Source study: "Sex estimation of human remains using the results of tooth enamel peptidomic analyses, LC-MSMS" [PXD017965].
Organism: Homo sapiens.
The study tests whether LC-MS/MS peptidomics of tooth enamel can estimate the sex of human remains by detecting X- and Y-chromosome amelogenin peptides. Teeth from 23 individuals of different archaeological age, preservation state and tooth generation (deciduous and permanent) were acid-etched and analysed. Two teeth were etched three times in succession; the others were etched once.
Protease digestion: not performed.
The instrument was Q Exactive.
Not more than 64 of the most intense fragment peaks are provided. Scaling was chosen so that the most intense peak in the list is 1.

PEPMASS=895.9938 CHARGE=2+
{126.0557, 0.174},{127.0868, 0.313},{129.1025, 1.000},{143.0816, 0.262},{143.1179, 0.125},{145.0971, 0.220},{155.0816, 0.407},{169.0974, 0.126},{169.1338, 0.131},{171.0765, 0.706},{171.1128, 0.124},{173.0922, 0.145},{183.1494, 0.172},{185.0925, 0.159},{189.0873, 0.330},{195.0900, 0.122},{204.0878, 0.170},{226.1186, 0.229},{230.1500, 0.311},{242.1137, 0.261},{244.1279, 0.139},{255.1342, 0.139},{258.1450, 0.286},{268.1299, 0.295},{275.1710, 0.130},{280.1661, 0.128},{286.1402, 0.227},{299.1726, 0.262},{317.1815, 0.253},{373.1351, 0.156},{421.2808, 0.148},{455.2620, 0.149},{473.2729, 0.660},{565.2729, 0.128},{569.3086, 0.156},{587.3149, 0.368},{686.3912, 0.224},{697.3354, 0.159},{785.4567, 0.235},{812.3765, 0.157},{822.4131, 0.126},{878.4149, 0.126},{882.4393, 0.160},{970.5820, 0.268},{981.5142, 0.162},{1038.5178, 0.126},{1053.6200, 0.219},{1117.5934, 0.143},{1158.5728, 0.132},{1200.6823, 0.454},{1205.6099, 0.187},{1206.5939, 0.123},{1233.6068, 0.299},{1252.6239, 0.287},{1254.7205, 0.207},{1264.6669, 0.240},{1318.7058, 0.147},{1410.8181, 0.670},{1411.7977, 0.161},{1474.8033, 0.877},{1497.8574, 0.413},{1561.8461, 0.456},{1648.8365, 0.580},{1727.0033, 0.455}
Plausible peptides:
* TKSPLFM(ox)GKVVNPTQK (99%)
Modified residues: oxidation on M7; Formula: C80H135N21O23S; Calculated monoisotopic mass: 1789.9760 Da; Cleavages seen: 10 of 15; Neutral mass: 1789.973 Da
Peaks accounted for:
129.1025	y1-H2O
1474.8033	y13
1410.8181	y13-CH4SO
473.2729	y4
1561.8461	y14
587.3149	y5
230.1500	b2
258.1450	y2-NH3
970.5820	y9
299.1726	b3-H2O
317.1815	b3
1264.6669	y11
785.4567	y7
686.3912	y6
1254.7205	b12-CH4SO
569.3086	y5-H2O
455.2620	y4-H2O
1318.7058	b12
1117.5934	y10
275.1710	y2